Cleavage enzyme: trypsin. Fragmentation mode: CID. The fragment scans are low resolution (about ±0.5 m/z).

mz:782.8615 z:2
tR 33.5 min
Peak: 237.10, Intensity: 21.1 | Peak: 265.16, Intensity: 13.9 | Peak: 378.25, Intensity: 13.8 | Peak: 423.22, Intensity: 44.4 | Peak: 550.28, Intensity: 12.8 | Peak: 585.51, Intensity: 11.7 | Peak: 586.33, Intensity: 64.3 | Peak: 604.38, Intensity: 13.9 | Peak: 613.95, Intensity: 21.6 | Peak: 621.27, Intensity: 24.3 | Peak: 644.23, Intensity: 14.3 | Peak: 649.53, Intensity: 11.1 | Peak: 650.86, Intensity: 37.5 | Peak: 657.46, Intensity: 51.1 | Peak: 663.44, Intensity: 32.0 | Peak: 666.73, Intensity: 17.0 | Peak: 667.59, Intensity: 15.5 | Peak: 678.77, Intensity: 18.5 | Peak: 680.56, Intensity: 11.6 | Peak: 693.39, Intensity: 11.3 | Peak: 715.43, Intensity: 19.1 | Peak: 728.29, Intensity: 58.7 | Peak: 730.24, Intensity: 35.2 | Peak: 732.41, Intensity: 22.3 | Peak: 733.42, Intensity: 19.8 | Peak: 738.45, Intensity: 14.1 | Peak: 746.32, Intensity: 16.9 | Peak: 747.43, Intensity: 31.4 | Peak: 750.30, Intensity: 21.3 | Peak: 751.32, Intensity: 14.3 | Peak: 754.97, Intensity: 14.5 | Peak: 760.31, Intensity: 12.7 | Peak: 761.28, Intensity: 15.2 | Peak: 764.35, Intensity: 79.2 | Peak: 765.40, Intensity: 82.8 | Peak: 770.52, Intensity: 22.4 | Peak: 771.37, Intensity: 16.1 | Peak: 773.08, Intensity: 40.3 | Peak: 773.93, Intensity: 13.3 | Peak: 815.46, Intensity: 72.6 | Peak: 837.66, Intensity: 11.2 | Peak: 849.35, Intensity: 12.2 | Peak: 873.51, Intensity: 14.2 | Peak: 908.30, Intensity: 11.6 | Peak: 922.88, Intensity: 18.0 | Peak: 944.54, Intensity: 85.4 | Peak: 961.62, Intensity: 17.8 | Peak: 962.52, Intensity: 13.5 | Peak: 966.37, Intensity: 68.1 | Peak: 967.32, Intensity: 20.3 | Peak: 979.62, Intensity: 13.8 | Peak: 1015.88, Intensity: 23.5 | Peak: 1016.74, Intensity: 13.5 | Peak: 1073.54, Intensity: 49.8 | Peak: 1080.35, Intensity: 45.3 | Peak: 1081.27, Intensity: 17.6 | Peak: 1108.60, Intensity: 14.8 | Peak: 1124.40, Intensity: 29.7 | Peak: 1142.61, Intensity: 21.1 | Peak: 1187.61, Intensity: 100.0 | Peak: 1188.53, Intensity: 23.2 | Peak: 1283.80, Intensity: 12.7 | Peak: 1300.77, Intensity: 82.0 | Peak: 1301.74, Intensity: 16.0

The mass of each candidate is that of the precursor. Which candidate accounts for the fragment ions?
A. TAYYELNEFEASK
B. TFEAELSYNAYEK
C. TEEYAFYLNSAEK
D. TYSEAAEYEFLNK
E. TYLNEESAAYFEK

Answer E: TYLNEESAAYFEK.

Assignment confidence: 0.99
Ion assignments: 237.10 -> a_2 | 265.16 -> b_2 | 378.25 -> b_3 | 423.22 -> y_3 | 586.33 -> y_4 | 604.38 -> b_5-NH3 | 621.27 -> b_5 | 650.86 -> y_11^2+ | 657.46 -> y_5 | 728.29 -> y_6 | 732.41 -> b_6-H2O or y_12^2+ | 750.30 -> b_6 | 815.46 -> y_7 | 908.30 -> b_8 | 944.54 -> y_8 | 961.62 -> b_9-H2O | 962.52 -> b_9-H2O 13C | 979.62 -> b_9 | 1073.54 -> y_9 | 1124.40 -> b_10-H2O | 1142.61 -> b_10 | 1187.61 -> y_10 | 1188.53 -> y_10 13C | 1300.77 -> y_11 | 1301.74 -> y_11 13C